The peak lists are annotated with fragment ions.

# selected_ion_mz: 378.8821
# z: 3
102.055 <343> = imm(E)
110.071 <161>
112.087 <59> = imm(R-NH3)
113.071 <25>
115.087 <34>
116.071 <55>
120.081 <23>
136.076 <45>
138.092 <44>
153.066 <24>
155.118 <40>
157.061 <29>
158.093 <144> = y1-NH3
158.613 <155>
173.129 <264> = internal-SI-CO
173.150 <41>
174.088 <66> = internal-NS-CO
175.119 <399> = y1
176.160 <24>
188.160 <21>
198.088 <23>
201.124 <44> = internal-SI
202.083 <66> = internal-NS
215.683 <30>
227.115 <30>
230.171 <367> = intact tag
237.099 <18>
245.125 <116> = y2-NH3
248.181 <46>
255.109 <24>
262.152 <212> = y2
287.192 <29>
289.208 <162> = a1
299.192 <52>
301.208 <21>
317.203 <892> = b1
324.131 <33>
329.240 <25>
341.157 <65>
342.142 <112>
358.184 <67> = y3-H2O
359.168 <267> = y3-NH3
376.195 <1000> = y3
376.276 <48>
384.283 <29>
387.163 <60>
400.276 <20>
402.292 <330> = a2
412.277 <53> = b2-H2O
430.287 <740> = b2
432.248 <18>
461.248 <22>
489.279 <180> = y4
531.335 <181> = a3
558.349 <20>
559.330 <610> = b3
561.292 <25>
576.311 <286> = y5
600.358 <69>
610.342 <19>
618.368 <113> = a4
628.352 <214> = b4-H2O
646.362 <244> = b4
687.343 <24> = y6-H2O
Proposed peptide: [TMT6plex]-SLESINSR
Match confidence: confident
Modifications: a TMT 6/10/11-plex tag on the N-terminus
Formula: C44[13C]4H84N13[15N]O17
Calculated monoisotopic mass: 1133.6243 Da
Precursor error: +0.1 ppm
Taxon: Homo sapiens
Precursor neutral mass: 1133.624 Da

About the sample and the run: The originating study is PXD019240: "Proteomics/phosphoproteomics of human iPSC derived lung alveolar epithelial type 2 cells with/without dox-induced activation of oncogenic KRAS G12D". The origin of the sample is Homo sapiens. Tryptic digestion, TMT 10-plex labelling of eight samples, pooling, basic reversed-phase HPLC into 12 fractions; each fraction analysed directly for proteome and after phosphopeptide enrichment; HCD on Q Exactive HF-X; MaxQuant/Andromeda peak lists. The sample: strain: iPSC line with NKX2-1 GFP and SFTPC tdTomato reporters; material: iPSC-derived alveolar epithelial type 2 cells; genotype: doxycycline-inducible KRAS G12D in AAVS1; extract: whole proteome; tmt mix: doxycycline vs vehicle. Digestion enzyme: trypsin. Instrument for these spectra: Q Exactive HF-X. Charge deconvolution was applied to those fragments whose charge was readable.